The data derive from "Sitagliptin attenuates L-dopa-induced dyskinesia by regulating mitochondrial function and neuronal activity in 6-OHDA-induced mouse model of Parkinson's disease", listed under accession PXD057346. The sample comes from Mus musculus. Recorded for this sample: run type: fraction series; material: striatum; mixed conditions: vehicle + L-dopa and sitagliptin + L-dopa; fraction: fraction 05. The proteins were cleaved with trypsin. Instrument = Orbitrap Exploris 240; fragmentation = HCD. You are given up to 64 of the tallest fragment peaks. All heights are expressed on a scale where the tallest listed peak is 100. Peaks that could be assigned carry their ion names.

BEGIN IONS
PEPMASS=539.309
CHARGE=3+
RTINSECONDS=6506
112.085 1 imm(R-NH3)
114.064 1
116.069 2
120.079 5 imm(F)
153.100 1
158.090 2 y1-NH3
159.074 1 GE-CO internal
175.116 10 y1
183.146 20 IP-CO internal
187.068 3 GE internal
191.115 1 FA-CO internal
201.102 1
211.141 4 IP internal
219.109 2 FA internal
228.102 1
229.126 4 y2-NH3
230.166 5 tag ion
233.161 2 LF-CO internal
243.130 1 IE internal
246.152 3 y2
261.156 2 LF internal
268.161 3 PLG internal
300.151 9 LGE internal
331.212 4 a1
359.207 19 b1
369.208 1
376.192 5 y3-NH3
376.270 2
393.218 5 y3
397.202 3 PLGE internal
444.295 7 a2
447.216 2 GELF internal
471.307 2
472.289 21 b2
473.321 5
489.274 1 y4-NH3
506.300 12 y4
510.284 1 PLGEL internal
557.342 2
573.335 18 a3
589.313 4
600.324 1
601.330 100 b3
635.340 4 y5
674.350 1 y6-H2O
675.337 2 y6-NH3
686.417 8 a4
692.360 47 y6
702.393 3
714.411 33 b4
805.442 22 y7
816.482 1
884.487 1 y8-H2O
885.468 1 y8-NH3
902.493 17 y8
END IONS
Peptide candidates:
1. (+229.16)-EIEIPLGELFAR (confidence 99%)
Elemental formula: C72[13C]4H123N16[15N]O21; Intensity explained: 94%; Bonds covered: 11 of 11; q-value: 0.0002; Source protein: F-box only protein 41 (Fbxo41, Q6NS60); Observed mass: 1614.905 Da; Order not fixed by the main ion series: none